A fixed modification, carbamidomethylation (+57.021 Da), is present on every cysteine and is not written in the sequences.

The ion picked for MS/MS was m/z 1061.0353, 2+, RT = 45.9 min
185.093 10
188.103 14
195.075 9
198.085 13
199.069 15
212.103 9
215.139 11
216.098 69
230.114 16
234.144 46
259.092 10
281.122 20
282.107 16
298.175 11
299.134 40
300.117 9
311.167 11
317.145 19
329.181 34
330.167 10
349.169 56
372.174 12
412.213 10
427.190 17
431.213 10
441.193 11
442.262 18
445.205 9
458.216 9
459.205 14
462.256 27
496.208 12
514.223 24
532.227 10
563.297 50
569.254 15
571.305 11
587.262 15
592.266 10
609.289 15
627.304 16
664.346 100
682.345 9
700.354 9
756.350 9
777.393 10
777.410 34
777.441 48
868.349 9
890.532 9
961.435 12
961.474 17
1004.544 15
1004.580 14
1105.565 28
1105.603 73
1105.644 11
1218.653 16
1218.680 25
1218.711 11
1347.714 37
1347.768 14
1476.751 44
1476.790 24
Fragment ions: [(234.144, "y(2)"), (349.169, "y(3)"), (462.256, "y(4)"), (563.297, "y(5)"), (664.346, "y(6)"), (777.441, "y(7)"), (890.532, "y(8)"), (1004.580, "y(9)"), (1105.603, "y(10)"), (1218.680, "y(11)"), (1347.714, "y(12)"), (1476.790, "y(13)"), (216.098, "b(2)"), (317.145, "b(3)"), (445.205, "b(4)"), (532.227, "b(5)"), (198.085, "b(2)-H2O"), (199.069, "b(2)-NH3"), (299.134, "b(3)-H2O"), (300.117, "b(3)-NH3"), (427.190, "b(4)-H2O"), (514.223, "b(5)-H2O"), (627.304, "b(6)-H2O"), (756.350, "b(7)-H2O"), (188.103, "a(2)"), (212.103, "internal-TQ-H2O"), (215.139, "internal-IT"), (230.114, "internal-TQ"), (259.092, "internal-EE"), (329.181, "internal-QSL"), (330.167, "internal-SLE"), (372.174, "internal-LEE"), (431.213, "internal-TTID"), (442.262, "internal-ITNI"), (459.205, "internal-SLEE")]
Peptide: NTTQSLEEITNIITTIDSK
Posterior probability: 99%
Modifications: none | Chemical formula: C89H153N23O36 | Bonds covered: 16 of 18 | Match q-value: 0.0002 | Precursor neutral mass: 2120.056 Da | Residues whose order the peaks leave open: N1-T2, S18-K19

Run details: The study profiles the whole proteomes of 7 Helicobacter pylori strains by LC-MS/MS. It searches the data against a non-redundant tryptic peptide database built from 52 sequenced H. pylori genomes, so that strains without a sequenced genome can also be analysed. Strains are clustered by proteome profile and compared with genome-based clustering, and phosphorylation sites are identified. Conditions of this sample: organism: Helicobacter pylori. Cleaved with trypsin.